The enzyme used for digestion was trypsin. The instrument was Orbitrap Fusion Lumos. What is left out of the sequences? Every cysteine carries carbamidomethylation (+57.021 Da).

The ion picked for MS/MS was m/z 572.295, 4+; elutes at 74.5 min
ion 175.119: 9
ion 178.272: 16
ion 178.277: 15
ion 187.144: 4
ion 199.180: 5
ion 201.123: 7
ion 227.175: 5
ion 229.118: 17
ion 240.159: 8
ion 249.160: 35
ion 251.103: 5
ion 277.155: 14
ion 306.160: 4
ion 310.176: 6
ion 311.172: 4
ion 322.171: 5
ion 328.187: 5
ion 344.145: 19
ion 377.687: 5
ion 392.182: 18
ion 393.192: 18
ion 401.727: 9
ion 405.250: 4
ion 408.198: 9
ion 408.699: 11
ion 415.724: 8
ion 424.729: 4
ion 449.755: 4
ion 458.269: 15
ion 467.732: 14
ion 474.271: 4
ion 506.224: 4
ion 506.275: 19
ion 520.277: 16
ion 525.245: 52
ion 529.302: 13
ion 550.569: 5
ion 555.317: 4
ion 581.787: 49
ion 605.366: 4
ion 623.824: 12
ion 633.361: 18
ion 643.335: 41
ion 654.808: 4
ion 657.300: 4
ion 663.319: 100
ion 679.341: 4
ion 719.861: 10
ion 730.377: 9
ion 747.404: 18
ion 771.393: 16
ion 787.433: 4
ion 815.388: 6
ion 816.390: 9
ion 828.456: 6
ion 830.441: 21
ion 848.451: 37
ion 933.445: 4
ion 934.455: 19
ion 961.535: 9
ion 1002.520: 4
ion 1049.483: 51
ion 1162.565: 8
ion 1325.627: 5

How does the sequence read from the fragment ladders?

Neutral precursor mass: 2285.151 Da, from m/z 572.295 at charge 4+.

y ions, from the C-terminus, starting at water plus a proton (19.018):
y1 175.119: +156.101 = R
y2 306.160: +131.041 = M
y3 393.192: +87.032 = S
y4 506.275: +113.083 = L/I
y5 643.335: +137.060 = H
y6 771.393: +128.058 = Q
y7 934.455: +163.062 = Y
y8 1049.483: +115.028 = D
y9 1162.565: +113.082 = L/I
y10 1325.627: +163.062 = Y
From: last y ion; to: whole peptide (MH+); difference: 960.53 = a gap, not read here

b-ion ladder, read starting at the N-terminus, from a single proton (1.007):
b(n) 405.250: +404.243 = a gap, not read here
b(n) 520.277: +115.027 = D
b(n) 633.361: +113.084 = L/I
b(n) 747.404: +114.043 = N
b(n) 848.451: +101.047 = T
b(n) 961.535: +113.084 = L/I

What the steps support is <404.243>DLNTLYLDYQHLSMR; they leave the rest open. I and L are not distinguished.

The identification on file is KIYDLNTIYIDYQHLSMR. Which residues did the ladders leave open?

404.243 Da is KIY, whose residues add up to 404.242.
Calculated mass 2285.151 Da; observed 2285.151 Da.

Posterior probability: 99%
Annotated peaks: 175.12 is y1, 201.12 is int LS, 229.12 is int DL, 249.16 is int IY-CO, 277.16 is int IY, 306.16 is y2, 322.17 is y5^2, 377.69 is y6-NH3^2, 392.18 is int IYD, 393.19 is y3, 405.25 is b3, 415.72 is b7-H2O^2, 424.73 is b7^2, 467.73 is y7^2, 506.22 is int YDLN, 506.28 is y4, 520.28 is b4, 525.25 is y8^2, 581.79 is y9^2, 605.37 is a5, 633.36 is b5, 643.34 is y5, 654.81 is y10-NH3^2, 663.32 is y10^2, 719.86 is y11^2, 730.38 is b6-NH3, 747.40 is b6, 771.39 is y6, 830.44 is b7-H2O, 848.45 is b7, 934.46 is y7, 961.54 is b8, 1049.48 is y8, 1162.57 is y9, 1325.63 is y10